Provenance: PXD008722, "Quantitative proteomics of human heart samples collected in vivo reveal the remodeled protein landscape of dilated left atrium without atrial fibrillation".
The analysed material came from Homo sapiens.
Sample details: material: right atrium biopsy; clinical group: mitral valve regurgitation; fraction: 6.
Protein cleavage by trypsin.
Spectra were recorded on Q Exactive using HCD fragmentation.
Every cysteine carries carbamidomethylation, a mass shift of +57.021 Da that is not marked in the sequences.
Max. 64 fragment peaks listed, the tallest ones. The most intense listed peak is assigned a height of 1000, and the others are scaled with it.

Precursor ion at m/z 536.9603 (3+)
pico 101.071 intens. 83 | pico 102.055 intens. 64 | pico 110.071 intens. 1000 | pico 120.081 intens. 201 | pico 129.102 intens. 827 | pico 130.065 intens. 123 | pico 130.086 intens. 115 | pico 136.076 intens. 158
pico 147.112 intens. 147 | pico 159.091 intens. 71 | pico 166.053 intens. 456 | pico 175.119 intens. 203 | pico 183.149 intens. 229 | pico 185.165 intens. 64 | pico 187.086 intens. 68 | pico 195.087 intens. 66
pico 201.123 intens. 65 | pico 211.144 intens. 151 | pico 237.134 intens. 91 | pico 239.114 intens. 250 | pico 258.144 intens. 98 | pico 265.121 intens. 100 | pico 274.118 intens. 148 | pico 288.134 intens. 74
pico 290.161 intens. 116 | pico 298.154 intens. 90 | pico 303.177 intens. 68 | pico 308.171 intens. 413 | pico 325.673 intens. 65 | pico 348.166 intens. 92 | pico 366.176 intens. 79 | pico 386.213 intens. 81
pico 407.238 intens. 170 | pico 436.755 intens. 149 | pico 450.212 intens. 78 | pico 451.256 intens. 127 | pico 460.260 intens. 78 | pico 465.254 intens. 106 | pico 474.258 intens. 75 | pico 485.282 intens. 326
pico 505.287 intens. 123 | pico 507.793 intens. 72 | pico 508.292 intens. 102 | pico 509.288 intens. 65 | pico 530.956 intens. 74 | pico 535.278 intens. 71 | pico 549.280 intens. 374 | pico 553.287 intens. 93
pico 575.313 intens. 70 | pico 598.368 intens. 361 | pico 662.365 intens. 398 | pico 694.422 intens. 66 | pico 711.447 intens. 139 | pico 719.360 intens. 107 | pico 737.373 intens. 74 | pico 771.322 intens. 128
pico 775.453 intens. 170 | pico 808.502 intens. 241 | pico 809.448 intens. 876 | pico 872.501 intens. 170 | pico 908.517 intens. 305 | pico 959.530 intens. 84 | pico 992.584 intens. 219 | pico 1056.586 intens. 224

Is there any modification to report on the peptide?
Yes, report oxidation on M11.

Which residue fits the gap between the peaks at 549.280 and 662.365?
Measured gap 113.085 versus residue mass 113.084: a match to leucine or isoleucine (L/I).

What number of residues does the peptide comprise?
13 residues in total.

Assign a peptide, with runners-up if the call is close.
HTWKPSPLIVM(ox)QR (prob. 99%)

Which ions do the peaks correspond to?
101.071: immonium Q, 110.071: immonium H, 159.091: immonium W, 175.119: y1+, 239.114: b2+, 303.177: y2+, 325.673: b5++, 386.213: y3-CH4SO+, 436.755: y7++, 450.212: y3+, 465.254: b8-H2O++, 474.258: b8++, 485.282: y4-CH4SO+, 530.956: prec-H2O+++, 535.278: b4-H2O+, 549.280: y4+, 553.287: b4+, 598.368: y5-CH4SO+, 662.365: y5+, 711.447: y6-CH4SO+, 719.360: b6-H2O+, 737.373: b6+, 775.453: y6+, 808.502: y7-CH4SO+, 872.501: y7+, 959.530: y8+, 992.584: y9-CH4SO+, 1056.586: y9+

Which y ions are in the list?
y1, y2, y3, y4, y5, y6, y7, y8 and y9.

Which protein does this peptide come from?
Mitochondrial fission regulator 1-like (MTFR1L, Q9H019), residues 88 to 100.